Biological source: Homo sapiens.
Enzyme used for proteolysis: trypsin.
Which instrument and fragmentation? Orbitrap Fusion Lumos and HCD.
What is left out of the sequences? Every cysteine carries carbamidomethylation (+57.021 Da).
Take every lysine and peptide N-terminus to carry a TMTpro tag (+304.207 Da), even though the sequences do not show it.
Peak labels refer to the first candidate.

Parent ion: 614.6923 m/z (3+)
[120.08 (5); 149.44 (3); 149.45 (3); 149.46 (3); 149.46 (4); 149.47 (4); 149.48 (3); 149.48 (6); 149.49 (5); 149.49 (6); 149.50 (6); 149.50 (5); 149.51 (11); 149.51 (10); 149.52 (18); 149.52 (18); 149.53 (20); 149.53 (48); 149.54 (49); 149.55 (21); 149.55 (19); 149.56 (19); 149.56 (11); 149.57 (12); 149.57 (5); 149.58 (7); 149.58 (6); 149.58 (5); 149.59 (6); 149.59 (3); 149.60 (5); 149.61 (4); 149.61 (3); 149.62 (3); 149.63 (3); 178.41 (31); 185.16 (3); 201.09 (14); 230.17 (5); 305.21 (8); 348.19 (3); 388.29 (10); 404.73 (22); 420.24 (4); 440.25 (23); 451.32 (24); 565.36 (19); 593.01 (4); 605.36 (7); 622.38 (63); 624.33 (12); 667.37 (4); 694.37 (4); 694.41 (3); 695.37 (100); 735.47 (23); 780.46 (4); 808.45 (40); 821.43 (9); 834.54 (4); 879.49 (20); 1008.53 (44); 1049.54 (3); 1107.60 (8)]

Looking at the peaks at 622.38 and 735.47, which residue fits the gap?
Gap 113.09: leucine or isoleucine (L/I), residue mass 113.08.

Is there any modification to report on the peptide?
No, none to report.

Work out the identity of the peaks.
y1 at 451.32, y2 at 565.36, y3 at 622.38, y4 at 735.47, y5 at 834.54, b1 at 420.24, b3 at 624.33, b4 at 695.37, b5 at 808.45, b6 at 879.49, b7 at 1008.53, b8 at 1107.60, y3-NH3 at 605.36, a4 at 667.37, a5 at 780.46, internal-AE at 201.09, Imm-F at 120.08, cleaved tag at 305.21

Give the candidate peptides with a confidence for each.
DFGAIAEVIGNK - 0.99

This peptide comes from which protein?
REST corepressor 2 (RCOR2, Q8IZ40), residues 350 to 361.

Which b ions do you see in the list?
b1, b3, b4, b5, b6, b7 and b8.